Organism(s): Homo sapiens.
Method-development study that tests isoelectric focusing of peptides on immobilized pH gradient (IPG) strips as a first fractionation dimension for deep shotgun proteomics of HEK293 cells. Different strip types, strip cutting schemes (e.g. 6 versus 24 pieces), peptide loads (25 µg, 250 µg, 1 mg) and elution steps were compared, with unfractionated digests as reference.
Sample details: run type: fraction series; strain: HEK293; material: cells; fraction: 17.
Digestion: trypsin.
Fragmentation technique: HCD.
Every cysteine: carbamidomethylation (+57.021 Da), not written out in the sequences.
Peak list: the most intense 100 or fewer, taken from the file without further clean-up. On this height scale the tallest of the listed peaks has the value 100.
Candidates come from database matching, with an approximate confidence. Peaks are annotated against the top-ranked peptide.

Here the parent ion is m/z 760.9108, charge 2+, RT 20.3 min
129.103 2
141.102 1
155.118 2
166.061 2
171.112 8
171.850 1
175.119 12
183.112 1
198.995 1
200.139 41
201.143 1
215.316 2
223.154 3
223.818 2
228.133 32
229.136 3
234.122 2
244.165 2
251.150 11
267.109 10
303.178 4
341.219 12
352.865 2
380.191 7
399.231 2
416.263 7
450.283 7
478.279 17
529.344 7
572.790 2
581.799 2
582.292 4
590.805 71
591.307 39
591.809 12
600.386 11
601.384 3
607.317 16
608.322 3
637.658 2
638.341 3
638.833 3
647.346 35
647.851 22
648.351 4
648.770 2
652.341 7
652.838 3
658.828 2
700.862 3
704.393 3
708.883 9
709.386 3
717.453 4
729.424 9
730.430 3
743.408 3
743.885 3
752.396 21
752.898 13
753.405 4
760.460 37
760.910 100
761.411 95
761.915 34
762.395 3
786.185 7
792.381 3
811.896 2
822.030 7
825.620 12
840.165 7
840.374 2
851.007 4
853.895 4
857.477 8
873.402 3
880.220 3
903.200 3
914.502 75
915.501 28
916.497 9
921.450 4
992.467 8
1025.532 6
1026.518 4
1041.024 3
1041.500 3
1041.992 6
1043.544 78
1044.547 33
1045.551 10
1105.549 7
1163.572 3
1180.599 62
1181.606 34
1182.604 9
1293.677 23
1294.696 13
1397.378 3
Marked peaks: y1 175.119, a2 200.139, a2 M+1 201.143, int. LH-CO 223.154, b2 228.133, b2 M+1 229.136, int. LH 251.150, int. HQ[+0.9840] 267.109, y2 303.178, b3 341.219, int. LHQ[+0.9840] 380.191, y3-NH3 399.231, y3 416.263, a4 450.283, b4 478.279, y4 529.344, y10-H2O²⁺ 581.799, y10-NH3²⁺ 582.292, y10²⁺ 590.805, y10²⁺ M+1 591.307, y10²⁺ M+2 591.809, y5 600.386, y5 M+1 601.384, b5 607.317, b5 M+1 608.322, y11-H2O²⁺ 638.341, y11-NH3²⁺ 638.833, y11²⁺ 647.346, y11²⁺ M+1 647.851, y11²⁺ M+2 648.351, y6 729.424, y6 M+1 730.430, p-NH3²⁺ 752.396, p-NH3²⁺ M+1 752.898, p-NH3²⁺ M+2 753.405, p²⁺ 760.910, p²⁺ M+1 761.411, p²⁺ M+2 761.915, y7 857.477, y8 914.502, y8 M+1 915.501, y8 M+2 916.497, b8 921.450, b9 992.467, y9-H2O 1025.532, y9-NH3 1026.518, y9 1043.544, y9 M+1 1044.547, y9 M+2 1045.551, b10 1105.549, y10-NH3 1163.572, y10 1180.599, y10 M+1 1181.606, y10 M+2 1182.604, y11 1293.677
Best candidate: NILHQ[+0.9840]GQEAILQR
Est. probability: 0.99
Modified residues: deamidation on Q5 | Theoretical neutral mass: 1519.8107 Da | Precursor error: -2.4 ppm | Explained intensity: 84% | Bond coverage: 11 of 12 | From protein: m7GpppX diphosphatase (DCPS, Q96C86) | Organism: Homo sapiens | Measured neutral mass: 1519.807 Da | Stretches of unproven order: N1-I2